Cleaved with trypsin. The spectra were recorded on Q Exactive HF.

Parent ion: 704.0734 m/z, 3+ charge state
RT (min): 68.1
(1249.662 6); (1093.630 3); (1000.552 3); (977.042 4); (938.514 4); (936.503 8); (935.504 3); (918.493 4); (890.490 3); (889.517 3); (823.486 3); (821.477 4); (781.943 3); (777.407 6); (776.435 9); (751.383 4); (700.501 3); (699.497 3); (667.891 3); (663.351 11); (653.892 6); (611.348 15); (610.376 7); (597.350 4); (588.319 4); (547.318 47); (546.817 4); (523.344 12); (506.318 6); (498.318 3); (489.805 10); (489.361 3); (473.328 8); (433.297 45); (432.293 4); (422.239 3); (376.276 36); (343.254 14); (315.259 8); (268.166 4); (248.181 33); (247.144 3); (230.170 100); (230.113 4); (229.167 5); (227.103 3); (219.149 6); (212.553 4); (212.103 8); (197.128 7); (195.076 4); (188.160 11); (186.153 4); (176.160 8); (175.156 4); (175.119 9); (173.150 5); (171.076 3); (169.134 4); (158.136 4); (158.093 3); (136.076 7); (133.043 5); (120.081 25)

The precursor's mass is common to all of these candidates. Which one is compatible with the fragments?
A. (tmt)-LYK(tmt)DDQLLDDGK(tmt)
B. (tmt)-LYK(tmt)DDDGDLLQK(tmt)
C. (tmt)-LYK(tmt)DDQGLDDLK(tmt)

Option A.

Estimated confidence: 99%
Ion assignments:
136.076  imm. Y
230.170  intact tag
315.259  a1
343.254  b1
376.276  y1
432.293  b3++
433.297  y2
489.805  b4++
506.318  b2
547.318  b5++
588.319  internal K(tmt)DD
611.348  b6++
663.351  y4
667.891  b7++
751.383  internal YK(tmt)DD
776.435  y5
781.943  b9++
889.517  y6
1000.552  y7-NH3
1093.630  b5